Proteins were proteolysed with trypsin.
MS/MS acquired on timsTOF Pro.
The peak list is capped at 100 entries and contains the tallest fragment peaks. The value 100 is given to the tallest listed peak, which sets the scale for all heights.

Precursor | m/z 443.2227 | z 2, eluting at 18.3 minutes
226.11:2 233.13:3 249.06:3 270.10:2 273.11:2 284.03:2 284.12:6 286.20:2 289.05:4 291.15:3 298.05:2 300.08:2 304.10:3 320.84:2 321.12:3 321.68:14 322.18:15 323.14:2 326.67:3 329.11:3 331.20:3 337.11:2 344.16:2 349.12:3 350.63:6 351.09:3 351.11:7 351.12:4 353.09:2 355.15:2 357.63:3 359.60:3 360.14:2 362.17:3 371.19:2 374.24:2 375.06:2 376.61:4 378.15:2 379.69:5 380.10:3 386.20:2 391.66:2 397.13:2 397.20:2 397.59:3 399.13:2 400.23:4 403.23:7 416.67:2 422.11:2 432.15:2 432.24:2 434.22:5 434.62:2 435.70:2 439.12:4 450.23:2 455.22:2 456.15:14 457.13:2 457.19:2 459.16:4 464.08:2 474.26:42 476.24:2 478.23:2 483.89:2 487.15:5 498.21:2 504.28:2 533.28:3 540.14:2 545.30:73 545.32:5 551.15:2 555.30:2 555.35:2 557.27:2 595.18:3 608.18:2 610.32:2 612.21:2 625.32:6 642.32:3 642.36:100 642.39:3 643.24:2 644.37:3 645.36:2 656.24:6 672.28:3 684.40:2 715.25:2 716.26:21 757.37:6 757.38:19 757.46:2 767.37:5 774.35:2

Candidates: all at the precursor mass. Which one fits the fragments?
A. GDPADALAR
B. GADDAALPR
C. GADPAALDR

The answer is C, GADPAALDR. Matched ions (b and y): 1 for A, 3 for B and 6 for C.

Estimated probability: 99%
Fragment assignments: y6 = 642.36, y5 = 545.30, y4 = 474.26, y7 = 757.38, y6 2+ = 321.68, y3 = 403.23, y6-NH3 = 625.32, ADP internal = 284.12, precursor-H2O 2+ = 434.22, y2-NH3 = 273.11, y3-NH3 = 386.20, b4-H2O = 323.14